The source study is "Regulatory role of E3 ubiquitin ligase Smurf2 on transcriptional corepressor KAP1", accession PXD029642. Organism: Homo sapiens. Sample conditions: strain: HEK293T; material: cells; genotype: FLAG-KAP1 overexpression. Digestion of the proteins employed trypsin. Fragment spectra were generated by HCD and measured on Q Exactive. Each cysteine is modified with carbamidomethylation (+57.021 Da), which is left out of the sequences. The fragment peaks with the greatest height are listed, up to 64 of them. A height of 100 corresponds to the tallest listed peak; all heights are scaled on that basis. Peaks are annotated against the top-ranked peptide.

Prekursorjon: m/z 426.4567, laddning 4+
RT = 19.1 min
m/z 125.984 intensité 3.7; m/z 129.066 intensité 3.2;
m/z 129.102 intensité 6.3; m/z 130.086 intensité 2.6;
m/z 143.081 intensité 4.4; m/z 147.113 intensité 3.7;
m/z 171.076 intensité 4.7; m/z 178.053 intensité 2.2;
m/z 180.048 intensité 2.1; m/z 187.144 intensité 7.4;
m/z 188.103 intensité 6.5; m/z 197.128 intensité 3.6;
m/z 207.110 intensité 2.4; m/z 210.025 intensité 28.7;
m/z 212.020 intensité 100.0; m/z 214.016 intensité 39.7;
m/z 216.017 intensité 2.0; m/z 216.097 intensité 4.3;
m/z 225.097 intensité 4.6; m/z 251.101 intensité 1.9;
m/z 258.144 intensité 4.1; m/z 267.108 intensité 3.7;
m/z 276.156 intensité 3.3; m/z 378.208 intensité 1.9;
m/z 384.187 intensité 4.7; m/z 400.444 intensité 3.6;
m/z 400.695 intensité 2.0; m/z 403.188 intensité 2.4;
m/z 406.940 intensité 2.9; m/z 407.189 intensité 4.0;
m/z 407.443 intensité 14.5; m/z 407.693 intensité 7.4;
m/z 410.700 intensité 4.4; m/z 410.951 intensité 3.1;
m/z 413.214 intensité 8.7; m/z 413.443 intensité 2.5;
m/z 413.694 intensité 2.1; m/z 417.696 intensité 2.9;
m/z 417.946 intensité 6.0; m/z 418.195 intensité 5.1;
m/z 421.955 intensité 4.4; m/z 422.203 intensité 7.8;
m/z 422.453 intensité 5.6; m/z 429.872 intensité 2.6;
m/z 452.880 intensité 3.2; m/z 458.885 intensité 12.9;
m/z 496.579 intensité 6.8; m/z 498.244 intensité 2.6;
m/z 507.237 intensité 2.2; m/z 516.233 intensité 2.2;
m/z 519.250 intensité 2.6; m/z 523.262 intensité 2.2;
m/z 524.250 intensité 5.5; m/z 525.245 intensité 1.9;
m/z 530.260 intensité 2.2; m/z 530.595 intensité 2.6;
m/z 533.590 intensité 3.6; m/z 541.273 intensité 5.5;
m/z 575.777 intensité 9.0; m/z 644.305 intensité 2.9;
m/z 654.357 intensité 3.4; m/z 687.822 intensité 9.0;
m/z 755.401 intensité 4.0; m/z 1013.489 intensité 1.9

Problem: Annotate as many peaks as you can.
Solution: 147.113 y1, 276.156 y2, 413.214 y3, 207.110 y3^2, 541.273 y4, 654.357 y5, 755.401 y6, 378.208 y6^2, 1013.489 y8, 575.777 y9^2, 384.187 y9^3, 644.305 y10^2, 429.872 y10^3, 687.822 y11^2, 458.885 y11^3, 496.579 y12^3, 530.260 y13^3, 216.097 b2, 129.102 y1-H2O, 130.086 y1-NH3, 258.144 y2-H2O, 523.262 y4-H2O, 524.250 y4-NH3, 498.244 y8-H2O^2, 516.233 b9-H2O^2, 188.103 a2, 421.955 parent-H2O^4, 422.203 parent-NH3^4, 422.453 parent-NH3^4 13C, 530.595 y13^3 13C

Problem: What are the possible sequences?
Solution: NTLSHHEETLQHEK
How sure: very strong